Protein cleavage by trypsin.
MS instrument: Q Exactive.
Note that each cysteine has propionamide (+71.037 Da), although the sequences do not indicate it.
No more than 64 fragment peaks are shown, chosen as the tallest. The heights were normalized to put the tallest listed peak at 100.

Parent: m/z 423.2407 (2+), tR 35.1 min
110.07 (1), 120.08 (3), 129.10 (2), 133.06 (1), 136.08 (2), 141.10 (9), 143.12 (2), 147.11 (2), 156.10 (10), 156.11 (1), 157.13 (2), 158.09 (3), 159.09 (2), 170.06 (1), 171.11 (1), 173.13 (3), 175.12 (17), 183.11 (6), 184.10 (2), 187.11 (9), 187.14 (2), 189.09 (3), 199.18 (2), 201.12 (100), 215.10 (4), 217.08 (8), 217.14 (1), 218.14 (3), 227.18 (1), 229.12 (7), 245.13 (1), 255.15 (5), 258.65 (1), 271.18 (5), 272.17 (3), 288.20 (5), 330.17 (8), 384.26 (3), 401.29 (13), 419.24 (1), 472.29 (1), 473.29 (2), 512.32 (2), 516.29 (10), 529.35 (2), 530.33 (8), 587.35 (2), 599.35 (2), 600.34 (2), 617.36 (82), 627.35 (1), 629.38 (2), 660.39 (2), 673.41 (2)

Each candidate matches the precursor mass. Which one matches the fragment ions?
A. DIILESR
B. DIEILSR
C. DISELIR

C
Matches among the b and y ions: 3 for A, 3 for B and 6 for C.

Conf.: 0.90
Lower-ranked matches: DLSEIIR 0.05
Ions assigned for the first candidate:
158.09,y1-NH3
175.12,y1
189.09,int(SE-CO)
199.18,int(LI-CO)
201.12,a2
217.08,int(SE)
227.18,int(LI)
229.12,b2
271.18,y2-NH3
288.20,y2
330.17,int(ISE)
384.26,y3-NH3
401.29,y3
512.32,y4-H2O
530.33,y4
599.35,y5-H2O
600.34,y5-NH3
617.36,y5